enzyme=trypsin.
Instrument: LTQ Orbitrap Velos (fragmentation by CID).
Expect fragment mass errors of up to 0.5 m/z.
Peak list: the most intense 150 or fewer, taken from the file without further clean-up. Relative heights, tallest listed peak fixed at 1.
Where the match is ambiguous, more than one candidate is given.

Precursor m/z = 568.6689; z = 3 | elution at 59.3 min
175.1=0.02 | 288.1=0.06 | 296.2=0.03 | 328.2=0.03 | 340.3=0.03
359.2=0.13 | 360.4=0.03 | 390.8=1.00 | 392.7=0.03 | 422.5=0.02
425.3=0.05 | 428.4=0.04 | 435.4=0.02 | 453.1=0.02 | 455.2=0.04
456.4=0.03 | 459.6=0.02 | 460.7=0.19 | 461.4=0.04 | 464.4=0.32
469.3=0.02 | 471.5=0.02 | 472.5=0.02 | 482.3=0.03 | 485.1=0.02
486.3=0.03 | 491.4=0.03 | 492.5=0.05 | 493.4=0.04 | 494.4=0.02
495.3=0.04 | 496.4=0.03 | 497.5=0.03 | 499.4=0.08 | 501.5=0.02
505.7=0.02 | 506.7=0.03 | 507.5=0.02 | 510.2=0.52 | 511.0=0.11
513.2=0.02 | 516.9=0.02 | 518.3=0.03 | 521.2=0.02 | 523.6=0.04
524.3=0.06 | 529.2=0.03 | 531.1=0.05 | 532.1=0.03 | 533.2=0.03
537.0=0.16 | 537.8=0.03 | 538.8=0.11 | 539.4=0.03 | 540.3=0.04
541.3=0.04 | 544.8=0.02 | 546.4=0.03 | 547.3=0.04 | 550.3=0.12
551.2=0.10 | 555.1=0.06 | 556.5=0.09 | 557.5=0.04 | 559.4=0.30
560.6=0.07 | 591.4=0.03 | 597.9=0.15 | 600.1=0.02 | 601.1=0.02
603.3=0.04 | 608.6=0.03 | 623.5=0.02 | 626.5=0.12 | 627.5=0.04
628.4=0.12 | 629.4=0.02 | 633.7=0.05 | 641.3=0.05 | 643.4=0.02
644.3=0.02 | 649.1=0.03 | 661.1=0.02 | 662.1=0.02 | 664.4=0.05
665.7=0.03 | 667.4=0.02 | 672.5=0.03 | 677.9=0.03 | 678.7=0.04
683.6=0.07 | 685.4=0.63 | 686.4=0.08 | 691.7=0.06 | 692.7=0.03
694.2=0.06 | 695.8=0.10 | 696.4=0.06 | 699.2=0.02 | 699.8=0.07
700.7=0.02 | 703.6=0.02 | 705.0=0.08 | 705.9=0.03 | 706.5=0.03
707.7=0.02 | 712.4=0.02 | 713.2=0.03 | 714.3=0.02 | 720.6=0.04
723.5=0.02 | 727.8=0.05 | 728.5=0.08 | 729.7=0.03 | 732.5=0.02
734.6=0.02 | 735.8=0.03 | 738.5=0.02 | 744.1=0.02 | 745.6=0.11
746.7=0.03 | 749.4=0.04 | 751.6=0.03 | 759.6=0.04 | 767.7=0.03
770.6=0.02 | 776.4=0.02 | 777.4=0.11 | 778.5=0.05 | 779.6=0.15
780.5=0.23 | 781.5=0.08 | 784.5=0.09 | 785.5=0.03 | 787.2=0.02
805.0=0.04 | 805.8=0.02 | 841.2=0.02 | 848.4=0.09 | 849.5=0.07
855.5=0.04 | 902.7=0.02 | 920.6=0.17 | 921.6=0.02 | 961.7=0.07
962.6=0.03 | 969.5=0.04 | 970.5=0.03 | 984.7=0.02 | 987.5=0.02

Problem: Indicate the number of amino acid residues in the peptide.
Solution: A total of 17 residues.

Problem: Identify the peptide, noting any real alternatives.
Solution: ITVPVPIEAVGEPVGVK
Confidence: 99%
Could also be: none found

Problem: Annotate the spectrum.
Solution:
mz,ion
499.4,y5
628.4,y6
685.4,y7
784.5,y8
855.5,y9
597.9,y12++
695.8,y14++
745.6,y15++
720.6,b7
920.6,b9
460.7,b9++
538.8,b11++
779.6,b16++
510.2,b10++ or b5
629.4,y6 iso1
686.4,y7 iso1
785.5,y8 iso1
921.6,b9 iso1

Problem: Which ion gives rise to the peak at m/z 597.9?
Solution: The peak at m/z 597.9 comes from y12++, that is, the last 12 residues (PIEAVGEPVGVK), charge 2+.